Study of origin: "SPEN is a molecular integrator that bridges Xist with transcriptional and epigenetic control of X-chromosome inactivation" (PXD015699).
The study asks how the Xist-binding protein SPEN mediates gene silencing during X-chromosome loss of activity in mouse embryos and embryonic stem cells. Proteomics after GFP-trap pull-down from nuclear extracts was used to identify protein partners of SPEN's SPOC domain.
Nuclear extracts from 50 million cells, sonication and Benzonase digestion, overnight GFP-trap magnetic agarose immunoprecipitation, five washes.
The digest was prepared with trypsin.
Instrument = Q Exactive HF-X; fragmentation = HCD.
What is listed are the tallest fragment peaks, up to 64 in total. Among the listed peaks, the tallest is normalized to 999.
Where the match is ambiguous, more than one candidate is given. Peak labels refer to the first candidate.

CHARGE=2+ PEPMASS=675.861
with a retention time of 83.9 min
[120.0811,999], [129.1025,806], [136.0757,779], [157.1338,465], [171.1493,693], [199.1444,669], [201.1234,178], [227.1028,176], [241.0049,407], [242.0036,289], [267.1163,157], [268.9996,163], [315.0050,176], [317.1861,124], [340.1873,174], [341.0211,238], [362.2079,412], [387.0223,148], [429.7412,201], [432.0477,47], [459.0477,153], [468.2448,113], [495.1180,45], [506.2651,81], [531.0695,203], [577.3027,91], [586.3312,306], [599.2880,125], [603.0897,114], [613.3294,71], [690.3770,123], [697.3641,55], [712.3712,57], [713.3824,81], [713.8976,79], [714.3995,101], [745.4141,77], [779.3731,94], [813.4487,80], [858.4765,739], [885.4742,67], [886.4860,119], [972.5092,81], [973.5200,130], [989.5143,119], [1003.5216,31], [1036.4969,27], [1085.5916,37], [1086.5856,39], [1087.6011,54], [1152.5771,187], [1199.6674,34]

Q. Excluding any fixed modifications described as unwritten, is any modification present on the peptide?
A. The answer is no.

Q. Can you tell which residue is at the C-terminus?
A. Lysine (K)

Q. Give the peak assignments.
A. 506.2651 -> y4, 577.3027 -> y5 +A, 858.4765 -> y8 +PAL, 429.7412 -> y8++, 989.5143 -> y9 +M, 1152.5771 -> y10 +Y, 199.1444 -> b2 +VV, 362.2079 -> b3 +Y, 129.1025 -> y1-H2O, 171.1493 -> a2, 468.2448 -> PALAD internal, 599.2880 -> PALADM internal, 136.0757 -> imm Y

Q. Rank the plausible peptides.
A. VVYMPALADMLK (99%)